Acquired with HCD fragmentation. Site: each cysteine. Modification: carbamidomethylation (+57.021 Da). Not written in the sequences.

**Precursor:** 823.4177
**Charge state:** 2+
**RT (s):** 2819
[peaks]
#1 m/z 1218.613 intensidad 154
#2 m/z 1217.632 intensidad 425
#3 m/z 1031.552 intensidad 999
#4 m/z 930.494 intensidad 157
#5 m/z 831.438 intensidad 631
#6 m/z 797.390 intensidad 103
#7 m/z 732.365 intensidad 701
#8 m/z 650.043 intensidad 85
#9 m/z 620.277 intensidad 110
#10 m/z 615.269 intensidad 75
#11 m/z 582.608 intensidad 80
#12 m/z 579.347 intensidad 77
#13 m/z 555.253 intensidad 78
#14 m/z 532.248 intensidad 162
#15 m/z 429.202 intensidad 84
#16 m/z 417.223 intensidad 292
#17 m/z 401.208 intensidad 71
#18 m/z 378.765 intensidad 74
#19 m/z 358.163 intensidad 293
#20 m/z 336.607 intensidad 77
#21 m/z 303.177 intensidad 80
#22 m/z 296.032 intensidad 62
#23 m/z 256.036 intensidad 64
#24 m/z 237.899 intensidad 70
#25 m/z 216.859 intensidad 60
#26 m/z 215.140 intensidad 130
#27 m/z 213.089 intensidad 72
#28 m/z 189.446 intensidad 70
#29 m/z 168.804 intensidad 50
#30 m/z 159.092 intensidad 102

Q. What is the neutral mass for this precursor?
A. In daltons, 1644.821, from (m/z − 1.00728) × 2.

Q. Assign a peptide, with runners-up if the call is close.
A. LEDAWTVVSLDNQR
Probability correct: 99%
Could also be: none

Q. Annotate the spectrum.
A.
- y2, 303.177
- y3, 417.223
- y4, 532.248
- y6, 732.365
- y7, 831.438
- y8, 930.494
- y9, 1031.552
- y10, 1217.632
- b3, 358.163
- b4, 429.202
- b5, 615.269
- b7-H2O, 797.390
- a2, 215.140
- a4, 401.208
- imm. W, 159.092

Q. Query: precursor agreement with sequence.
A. m/z (calc) = 823.4127; error = +6.1 ppm.

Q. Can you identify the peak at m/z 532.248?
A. The ion observed at m/z 532.248 is y4. It represents the last 4 residues (DNQR), charge 1+.

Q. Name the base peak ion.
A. The signal at m/z 1031.552 is annotated y9: the last 9 residues (TVVSLDNQR), charge 1+.

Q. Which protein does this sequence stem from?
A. Methionine aminopeptidase 1D, mitochondrial (METAP1D, Q6UB28), residues 297 to 310.